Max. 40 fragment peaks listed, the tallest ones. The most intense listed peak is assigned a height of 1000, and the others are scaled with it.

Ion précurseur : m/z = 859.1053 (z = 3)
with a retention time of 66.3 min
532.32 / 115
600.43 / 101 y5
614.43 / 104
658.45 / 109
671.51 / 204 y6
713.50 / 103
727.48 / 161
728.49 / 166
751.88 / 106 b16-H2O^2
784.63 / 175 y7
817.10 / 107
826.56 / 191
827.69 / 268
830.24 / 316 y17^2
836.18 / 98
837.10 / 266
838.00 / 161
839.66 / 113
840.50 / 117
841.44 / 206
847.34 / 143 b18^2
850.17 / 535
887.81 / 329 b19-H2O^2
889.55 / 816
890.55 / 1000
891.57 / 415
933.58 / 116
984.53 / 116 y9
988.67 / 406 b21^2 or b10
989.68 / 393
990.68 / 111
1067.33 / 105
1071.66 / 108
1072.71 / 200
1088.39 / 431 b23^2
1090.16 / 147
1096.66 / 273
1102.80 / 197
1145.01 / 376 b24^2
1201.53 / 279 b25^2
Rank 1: EVASQASDEAGDGTTTATVLAQAIIR (weak, 60%)

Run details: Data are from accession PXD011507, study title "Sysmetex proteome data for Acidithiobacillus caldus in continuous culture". Taxonomy: Acidithiobacillus caldus. Conditions of this sample: strain: DSM 8584; genome: GCF_000175575.2; setting: axenic continuous culture, 38 °C; medium: Mackintosh basal salt medium with 5 mM potassium tetrathionate, pH 2.0. The proteins underwent trypsin digestion. MS instrument: LTQ Orbitrap Elite | fragmentation: CID. Low-resolution MS/MS; allow 0.5 m/z on fragment masses.